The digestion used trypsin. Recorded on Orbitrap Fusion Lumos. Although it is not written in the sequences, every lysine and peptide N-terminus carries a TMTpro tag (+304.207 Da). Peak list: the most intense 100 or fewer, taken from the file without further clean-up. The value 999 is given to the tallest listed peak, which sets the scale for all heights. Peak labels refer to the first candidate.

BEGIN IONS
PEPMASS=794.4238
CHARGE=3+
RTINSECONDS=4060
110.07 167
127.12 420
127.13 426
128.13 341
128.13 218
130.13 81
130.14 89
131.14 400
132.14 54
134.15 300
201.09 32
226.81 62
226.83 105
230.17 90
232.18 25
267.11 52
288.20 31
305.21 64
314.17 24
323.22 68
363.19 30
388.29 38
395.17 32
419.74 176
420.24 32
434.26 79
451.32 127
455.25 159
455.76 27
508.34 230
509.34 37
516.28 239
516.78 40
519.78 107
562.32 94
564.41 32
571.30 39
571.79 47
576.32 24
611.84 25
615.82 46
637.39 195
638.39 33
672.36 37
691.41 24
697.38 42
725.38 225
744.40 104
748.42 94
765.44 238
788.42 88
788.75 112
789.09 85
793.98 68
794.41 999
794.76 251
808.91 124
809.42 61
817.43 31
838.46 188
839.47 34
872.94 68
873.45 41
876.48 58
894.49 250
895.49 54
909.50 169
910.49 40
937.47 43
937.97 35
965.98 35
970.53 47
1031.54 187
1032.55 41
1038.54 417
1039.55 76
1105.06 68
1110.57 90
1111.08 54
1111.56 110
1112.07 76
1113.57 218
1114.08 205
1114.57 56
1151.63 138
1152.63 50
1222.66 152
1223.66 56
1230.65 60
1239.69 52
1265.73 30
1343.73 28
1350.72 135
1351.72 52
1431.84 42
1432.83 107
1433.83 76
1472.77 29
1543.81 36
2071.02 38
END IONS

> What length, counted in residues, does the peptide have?
Its length is 15 residues.

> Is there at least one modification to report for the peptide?
No reportable modification.

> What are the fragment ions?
[(451.32, "y1+"), (508.34, "y2+"), (637.39, "y3+"), (765.44, "y4+"), (894.49, "y5+"), (1031.54, "y6+"), (516.28, "y6++"), (1230.65, "y8+"), (615.82, "y8++"), (1343.73, "y9+"), (672.36, "y9++"), (1472.77, "y10+"), (1543.81, "y11+"), (434.26, "b1+"), (562.32, "b2+"), (725.38, "b3+"), (838.46, "b4+"), (909.50, "b5+"), (1038.54, "b6+"), (1151.63, "b7+"), (1222.66, "b8+"), (1350.72, "b9+"), (744.40, "b10++"), (808.91, "b11++"), (872.94, "b12++"), (937.47, "b13++"), (965.98, "b14++"), (748.42, "y4-NH3+"), (876.48, "y5-H2O+"), (571.30, "y7-H2O++"), (571.79, "y7-NH3++"), (697.38, "a3+"), (788.42, "precursor-H2O+++"), (201.09, "int(AE)"), (267.11, "int(HE)"), (314.17, "int(LAE)"), (395.17, "int(QHE)"), (110.07, "imm(H)"), (305.21, "intact tag"), (127.12, "reporter"), (127.13, "reporter"), (128.13, "reporter"), (128.13, "reporter"), (130.13, "reporter"), (130.14, "reporter"), (131.14, "reporter"), (132.14, "reporter"), (134.15, "reporter"), (509.34, "y2+ M+1"), (516.78, "y6++ M+1"), (638.39, "y3+ M+1"), (809.42, "b11++ M+1"), (839.47, "b4+ M+1"), (873.45, "b12++ M+1"), (895.49, "y5+ M+1"), (937.97, "b13++ M+1"), (1032.55, "y6+ M+1"), (1039.55, "b6+ M+1"), (1152.63, "b7+ M+1"), (1223.66, "b8+ M+1"), (1351.72, "b9+ M+1")]

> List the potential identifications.
EQYLAELAQHEQEGK
Match probability: 99%

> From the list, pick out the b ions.
b1, b2, b3, b4, b5, b6, b7, b8, b9, b10, b11, b12, b13 and b14.